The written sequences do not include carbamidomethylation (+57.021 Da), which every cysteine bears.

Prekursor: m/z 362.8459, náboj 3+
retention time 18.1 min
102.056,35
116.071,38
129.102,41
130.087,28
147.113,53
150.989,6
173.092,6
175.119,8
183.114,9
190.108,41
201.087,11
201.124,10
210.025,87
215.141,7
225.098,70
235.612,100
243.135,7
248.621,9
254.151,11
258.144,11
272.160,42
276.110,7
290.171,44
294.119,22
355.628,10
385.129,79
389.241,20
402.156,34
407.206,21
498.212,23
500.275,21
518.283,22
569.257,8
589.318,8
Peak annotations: imm. E at 102.06 | y1-H2O at 129.10 | y1-NH3 at 130.09 | y1 at 147.11 | int AE-CO at 173.09 | int AE at 201.09 | int VE(+14.02)-CO at 215.14 | b2 at 225.10 | int VE(+14.02) at 243.14 | y2-H2O at 272.16 | y2 at 290.17 | b3 at 385.13 | y3 at 389.24 | b4 at 498.21 | y4-H2O at 500.28 | y4 at 518.28 | y5 at 589.32
Leading candidate: SHCIAEVE(+14.02)K
Match confidence: 0.90
Error: -1.5 ppm
Explained intensity: 54%
Bond coverage: 7 of 8
Protein match: Albumin (ALB, P02769)
Species: Bos taurus
Observed mass: 1085.516 Da

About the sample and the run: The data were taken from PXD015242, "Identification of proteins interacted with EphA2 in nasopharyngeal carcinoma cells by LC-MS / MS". Sampled organism(s): Homo sapiens. NP-40 lysates of 5-8F cells; anti-EphA2 co-immunoprecipitation with Protein G-Sepharose; SDS-PAGE with Coomassie staining; gel bands excised and in-gel trypsin digested; nanoLC-MS/MS on Q Exactive; Mascot search against Swiss-Prot human. The sample: strain: 5-8F nasopharyngeal carcinoma cell line; material: cell lysate; health: nasopharyngeal carcinoma; extract: anti-EphA2 co-immunoprecipitate, SDS-PAGE in-gel tryptic digest. The protease used was trypsin. MS instrument: Q Exactive | fragmentation: HCD.